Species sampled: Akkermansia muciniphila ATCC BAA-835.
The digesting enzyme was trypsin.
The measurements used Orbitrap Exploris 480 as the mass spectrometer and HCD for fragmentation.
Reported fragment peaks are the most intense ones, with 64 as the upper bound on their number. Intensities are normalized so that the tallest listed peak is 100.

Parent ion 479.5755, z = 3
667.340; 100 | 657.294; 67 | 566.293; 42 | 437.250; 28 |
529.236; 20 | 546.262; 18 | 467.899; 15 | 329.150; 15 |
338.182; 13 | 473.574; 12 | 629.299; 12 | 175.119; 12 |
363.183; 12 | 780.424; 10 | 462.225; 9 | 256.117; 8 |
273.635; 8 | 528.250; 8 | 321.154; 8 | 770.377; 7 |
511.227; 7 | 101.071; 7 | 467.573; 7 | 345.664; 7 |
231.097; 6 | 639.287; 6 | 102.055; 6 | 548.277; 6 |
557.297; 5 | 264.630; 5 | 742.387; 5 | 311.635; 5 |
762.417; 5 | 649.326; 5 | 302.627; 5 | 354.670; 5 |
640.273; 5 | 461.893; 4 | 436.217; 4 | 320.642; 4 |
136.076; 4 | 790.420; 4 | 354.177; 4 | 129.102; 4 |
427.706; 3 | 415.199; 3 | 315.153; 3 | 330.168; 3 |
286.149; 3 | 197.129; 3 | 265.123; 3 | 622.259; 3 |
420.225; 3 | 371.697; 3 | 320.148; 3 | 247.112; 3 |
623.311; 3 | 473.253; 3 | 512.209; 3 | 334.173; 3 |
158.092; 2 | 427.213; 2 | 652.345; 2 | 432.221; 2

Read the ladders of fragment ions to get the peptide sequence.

Precursor record: m/z 479.5755 | charge 3+ | neutral mass 1435.705 Da.

The y series is read from the C-terminus and starts from water plus a proton (19.018):
y1 175.119: +156.101 = R
y2 338.182: +163.063 = Y
y3 437.250: +99.068 = V
y4 566.293: +129.043 = E
y5 667.340: +101.047 = T
y6 780.424: +113.084 = L/I
Subtracting the last y ion from MH+: 656.29 = an unassigned stretch

b ladder from the N-terminus, baseline proton = 1.007:
b2 286.149: +285.142 = maybe E + R, or V + W; order not shown
b4 529.236: +243.087 = maybe D + Q, or E + N, or G + W; order not shown
b5 657.294: +128.058 = Q
b6 770.377: +113.083 = L/I

These singly charged ions give only part of the sequence: (285.142 Da)(243.087 Da)QLTEVYR. Any L could be I.

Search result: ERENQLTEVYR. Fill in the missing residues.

The gap of 285.142 is ER, calculated 285.144.
The gap of 243.087 is EN, calculated 243.086.
Calculated mass 1435.706 Da; observed 1435.705 Da.

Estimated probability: 0.99
Explained peaks: 101.071 Imm-Q | 102.055 a1 | 136.076 Imm-Y | 158.092 y1-NH3 | 175.119 y1 | 231.097 internal TE | 256.117 b4-H2O 2+ | 265.123 b4 2+ | 286.149 b2 | 320.148 b5-H2O 2+ | 321.154 y2-NH3 | 329.150 b5 2+ | 330.168 internal TEV | 334.173 y5 2+ | 338.182 y2 | 420.225 y3-NH3 | 427.213 b7-H2O 2+ | 427.706 b7-NH3 2+ | 436.217 b7 2+ | 437.250 y3 | 473.574 prec-H2O 3+ | 511.227 b4-H2O | 512.209 b4-NH3 | 528.250 internal RENQ | 529.236 b4 | 548.277 y4-H2O | 566.293 y4 | 629.299 a5 | 639.287 b5-H2O | 640.273 b5-NH3 | 649.326 y5-H2O | 657.294 b5 | 667.340 y5 | 742.387 a6 | 762.417 y6-H2O | 770.377 b6 | 780.424 y6